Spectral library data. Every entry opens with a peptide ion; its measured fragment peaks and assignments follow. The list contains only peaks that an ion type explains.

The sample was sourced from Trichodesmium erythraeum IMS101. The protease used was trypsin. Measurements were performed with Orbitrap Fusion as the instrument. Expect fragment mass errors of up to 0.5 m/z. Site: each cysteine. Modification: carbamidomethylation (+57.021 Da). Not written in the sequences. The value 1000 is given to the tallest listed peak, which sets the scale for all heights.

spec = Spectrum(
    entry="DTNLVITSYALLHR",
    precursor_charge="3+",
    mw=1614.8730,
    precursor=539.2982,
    peaks=[(136.1, 249, "immonium Y"), (175.1, 283, "y(1)"), (189.1, 272, "a(2)"), (199.0, 194, "b(2)-H2O"), (217.1, 231, "b(2)"), (312.2, 119, "y(2)"), (313.1, 170, "b(3)-H2O"), (331.1, 293, "b(3)"), (408.2, 120, "y(3)-NH3"), (416.1, 148, "a(4)"), (425.3, 208, "y(3)"), (426.2, 227, "b(4)-H2O"), (430.2, 182, "y(7)++"), (444.3, 169, "b(4)"), (504.4, 132, "b(9)++"), (537.3, 193, "y(9)++"), (592.3, 92, "y(5)-NH3"), (609.3, 656, "y(5)"), (610.4, 206, "y(5) 13C"), (643.3, 116, "y(11)++"), (772.4, 405, "y(6)"), (859.4, 719, "y(7)"), (960.5, 1000, "y(8)"), (961.5, 727, "y(8) 13C"), (1073.5, 688, "y(9)"), (1074.6, 352, "y(9) 13C"), (1172.6, 180, "y(10)"), (1173.6, 197, "b(11)-H2O")]
)
Match confidence: confident